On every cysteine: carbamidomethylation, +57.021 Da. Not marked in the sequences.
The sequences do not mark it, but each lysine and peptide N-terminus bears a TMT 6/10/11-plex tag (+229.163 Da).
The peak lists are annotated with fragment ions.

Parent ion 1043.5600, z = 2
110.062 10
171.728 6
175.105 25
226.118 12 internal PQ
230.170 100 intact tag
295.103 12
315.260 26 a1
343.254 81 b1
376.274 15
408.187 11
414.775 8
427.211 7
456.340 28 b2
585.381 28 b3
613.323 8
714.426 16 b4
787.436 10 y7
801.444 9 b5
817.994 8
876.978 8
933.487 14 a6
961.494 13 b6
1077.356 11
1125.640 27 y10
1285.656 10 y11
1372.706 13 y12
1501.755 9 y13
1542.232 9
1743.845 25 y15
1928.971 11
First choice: LIEESCPQLANSVQIR
Confidence in the match: strong, 90%
Mods: only the fixed ones; Monoisotopic mass: 2085.1091 Da; Precursor error: -1.8 ppm; Explained intensity: 74%; Observed mass: 2085.105 Da; Order taken from the database: P7-L9, A10-R16

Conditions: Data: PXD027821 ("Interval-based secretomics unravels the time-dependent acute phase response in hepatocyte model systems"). This one is from Homo sapiens. Sample details: material: secretome (cell culture supernatant). The digesting enzyme was trypsin. What were the spectra measured on? Q Exactive.